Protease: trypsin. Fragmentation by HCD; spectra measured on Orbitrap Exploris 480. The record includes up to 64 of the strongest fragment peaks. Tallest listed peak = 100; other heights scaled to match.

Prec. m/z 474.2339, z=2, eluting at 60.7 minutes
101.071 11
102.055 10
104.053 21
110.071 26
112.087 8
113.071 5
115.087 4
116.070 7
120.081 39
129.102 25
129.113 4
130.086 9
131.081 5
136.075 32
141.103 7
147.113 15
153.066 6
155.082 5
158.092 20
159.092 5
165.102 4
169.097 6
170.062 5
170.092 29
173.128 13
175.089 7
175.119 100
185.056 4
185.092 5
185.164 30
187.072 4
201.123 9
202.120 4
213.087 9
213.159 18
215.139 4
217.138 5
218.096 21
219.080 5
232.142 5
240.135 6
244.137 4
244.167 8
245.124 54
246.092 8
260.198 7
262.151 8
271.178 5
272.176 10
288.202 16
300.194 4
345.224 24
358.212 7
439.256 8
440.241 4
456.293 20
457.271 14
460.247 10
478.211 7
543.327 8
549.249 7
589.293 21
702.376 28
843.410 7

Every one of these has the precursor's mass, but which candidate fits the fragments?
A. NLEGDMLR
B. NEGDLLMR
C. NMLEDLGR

C
Compare the matched b and y ions: 2 for A, 1 for B and 7 for C.

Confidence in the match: 0.99
Assigned peaks: y1 175.119 | y6 702.376 | y3 345.224 | a2 218.096 | y5 589.293 | imm M 104.053 | y1-NH3 158.092 | imm E 102.055 | y4 460.247 | imm R-NH3 112.087 | b2 246.092 | y2 232.142 | imm R 129.113